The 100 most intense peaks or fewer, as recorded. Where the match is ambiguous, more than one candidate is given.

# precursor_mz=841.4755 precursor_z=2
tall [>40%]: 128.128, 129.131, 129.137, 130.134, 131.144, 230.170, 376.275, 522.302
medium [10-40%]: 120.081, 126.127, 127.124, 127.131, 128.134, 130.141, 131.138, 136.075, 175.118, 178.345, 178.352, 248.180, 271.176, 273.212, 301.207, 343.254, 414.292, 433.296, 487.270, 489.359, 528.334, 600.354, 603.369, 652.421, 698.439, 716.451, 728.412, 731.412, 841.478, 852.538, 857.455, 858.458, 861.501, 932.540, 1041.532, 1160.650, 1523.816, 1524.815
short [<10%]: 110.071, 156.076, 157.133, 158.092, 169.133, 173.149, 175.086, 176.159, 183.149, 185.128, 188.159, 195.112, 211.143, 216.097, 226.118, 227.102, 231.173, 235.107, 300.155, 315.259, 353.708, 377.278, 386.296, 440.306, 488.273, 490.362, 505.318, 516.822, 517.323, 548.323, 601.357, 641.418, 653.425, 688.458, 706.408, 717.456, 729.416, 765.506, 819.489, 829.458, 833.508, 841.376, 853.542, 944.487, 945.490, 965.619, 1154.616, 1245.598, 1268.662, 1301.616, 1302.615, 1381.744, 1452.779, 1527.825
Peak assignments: reporter = 126.127; reporter = 127.124; reporter = 127.131; reporter = 128.128; reporter = 128.134; reporter = 129.131; reporter = 129.137; reporter = 130.134; reporter = 130.141; reporter = 131.138; reporter = 131.144; Y immonium = 136.075; y1-NH3+ = 158.092; y1+ = 175.118; tag ion = 230.170; tag ion isotope = 231.173; y2-NH3+ = 271.176; a1+ = 273.212; int. ALD = 300.155; b1+ = 301.207; a2+ = 386.296; b2+ = 414.292; y4+ = 522.302; b3+ = 528.334; b4+ = 641.418; b5+ = 698.439; a6+ = 833.508; prec++ = 841.478; b6+ = 861.501; b7+ = 932.540; y9+ = 1041.532; y10+ = 1154.616; b9+ = 1160.650; y11+ = 1268.662; y12+ = 1381.744
Plausible peptides:
* [+229.1629]-ALNLGYALDYALR (prob. 99%)
PTMs: a TMT 6/10/11-plex tag on the N-terminus | Molecular formula: C75[13C]4H125N18[15N]O21 | Calculated monoisotopic mass: 1680.9402 Da | Backbone bonds with an ion: 9 of 12 | From protein: Collagen alpha-3(VI) chain (Col6a3, E9PWQ3) | Protein positions: 912-924

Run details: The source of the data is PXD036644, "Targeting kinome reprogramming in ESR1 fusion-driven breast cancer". Species in the dataset: Homo sapiens and Mus musculus. Sample conditions: material: patient-derived xenograft tumor; clinical group: ER-positive breast cancer; fraction: 05. Proteins were cut into peptides with trypsin. The fragmentation method was HCD, and the measurements were made on LTQ Orbitrap.